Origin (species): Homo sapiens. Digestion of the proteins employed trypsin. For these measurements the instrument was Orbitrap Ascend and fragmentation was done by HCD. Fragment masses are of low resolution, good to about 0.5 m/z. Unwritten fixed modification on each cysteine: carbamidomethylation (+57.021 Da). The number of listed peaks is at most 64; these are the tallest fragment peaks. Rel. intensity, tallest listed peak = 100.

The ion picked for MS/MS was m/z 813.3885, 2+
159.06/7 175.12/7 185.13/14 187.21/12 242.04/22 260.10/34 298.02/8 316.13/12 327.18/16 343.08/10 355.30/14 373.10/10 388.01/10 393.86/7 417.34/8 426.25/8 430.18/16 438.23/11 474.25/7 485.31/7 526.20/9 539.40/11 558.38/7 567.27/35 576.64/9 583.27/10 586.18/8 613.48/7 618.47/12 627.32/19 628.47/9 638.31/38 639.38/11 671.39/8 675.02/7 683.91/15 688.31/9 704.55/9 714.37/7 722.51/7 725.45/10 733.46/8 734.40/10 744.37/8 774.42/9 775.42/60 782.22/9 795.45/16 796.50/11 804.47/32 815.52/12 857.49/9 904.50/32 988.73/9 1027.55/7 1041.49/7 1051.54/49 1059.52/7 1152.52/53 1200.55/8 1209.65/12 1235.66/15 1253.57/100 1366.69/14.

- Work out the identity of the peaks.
  159.06 is b2+ | 185.13 is y1+ | 242.04 is b3-H2O+ | 260.10 is b3+ | 298.02 is y2-H2O+ | 316.13 is y2+ | 355.30 is b4-H2O+ | 373.10 is b4+ | 430.18 is y3+ | 474.25 is b5+ | 526.20 is y8++ | 567.27 is y4+ | 618.47 is y10-H2O++ | 627.32 is y10++ | 638.31 is y5+ | 639.38 is y5+ isotope | 675.02 is y11-H2O++ | 683.91 is y11++ | 722.51 is b7+ | 725.45 is y12-H2O++ | 734.40 is y12++ | 775.42 is y6+ | 804.47 is p-H2O++ | 904.50 is y7+ | 1041.49 is b10-H2O+ | 1051.54 is y8+ | 1059.52 is b10+ | 1152.52 is y9+ | 1235.66 is y10-H2O+ | 1253.57 is y10+ | 1366.69 is y11+

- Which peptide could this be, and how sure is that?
  TGTITTFEHAHNMR[Label:13C(6)15N(4)] (almost certain)

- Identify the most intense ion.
  m/z 1253.57 is labelled y10+, which refers to the last 10 residues (TTFEHAHNMR), charge 1+.